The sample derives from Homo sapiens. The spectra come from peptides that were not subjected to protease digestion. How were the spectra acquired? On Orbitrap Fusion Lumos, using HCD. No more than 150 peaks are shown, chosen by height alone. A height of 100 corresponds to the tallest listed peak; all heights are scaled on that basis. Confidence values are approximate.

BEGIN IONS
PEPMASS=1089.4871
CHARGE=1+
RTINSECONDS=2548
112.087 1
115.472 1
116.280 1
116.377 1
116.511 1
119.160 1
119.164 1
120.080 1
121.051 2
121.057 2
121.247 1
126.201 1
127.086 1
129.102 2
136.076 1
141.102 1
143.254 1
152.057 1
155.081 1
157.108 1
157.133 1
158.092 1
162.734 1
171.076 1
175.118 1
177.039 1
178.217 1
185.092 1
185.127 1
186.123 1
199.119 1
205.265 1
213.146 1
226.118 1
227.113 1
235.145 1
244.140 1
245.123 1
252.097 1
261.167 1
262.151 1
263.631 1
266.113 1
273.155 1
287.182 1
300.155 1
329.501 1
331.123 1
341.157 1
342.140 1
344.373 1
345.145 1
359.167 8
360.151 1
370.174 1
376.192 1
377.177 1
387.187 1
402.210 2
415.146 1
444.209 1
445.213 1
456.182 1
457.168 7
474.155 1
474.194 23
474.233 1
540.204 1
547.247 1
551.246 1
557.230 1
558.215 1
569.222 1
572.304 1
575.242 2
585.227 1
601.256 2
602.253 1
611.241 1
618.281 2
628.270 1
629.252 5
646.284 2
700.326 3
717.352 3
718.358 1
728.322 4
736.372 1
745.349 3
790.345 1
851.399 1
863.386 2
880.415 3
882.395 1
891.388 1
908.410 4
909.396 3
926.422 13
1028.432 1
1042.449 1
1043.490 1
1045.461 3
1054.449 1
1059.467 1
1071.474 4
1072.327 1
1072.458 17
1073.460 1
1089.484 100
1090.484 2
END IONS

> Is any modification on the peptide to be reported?
The answer is no.

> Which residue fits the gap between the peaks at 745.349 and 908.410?
Gap of 163.061 observed, consistent with residue mass 163.063 for tyrosine (Y).

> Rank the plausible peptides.
RSDDTAVYY (prob. 0.99)

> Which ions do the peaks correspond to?
1089.484  p
474.194  b4
1072.458  p-NH3
359.167  b3
457.168  b4-NH3
629.252  b6-NH3
1071.474  p-H2O
728.322  b7-NH3
908.410  b8
717.352  a7
880.415  a8
745.349  b7
1090.484  p+i
575.242  b5
646.284  b6
618.281  a6
557.230  b5-H2O
244.140  b2
891.388  b8-NH3
558.215  b5-NH3
1073.460  p-NH3+i
718.358  a7+i
456.182  b4-H2O
387.187  DTAV internal
345.145  y2
628.270  b6-H2O
444.209  y3
136.076  imm(Y)
547.247  a5
112.087  imm(R-NH3)

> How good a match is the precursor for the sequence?
Since the calculated m/z is 1089.4847, the error works out to +2.2 ppm.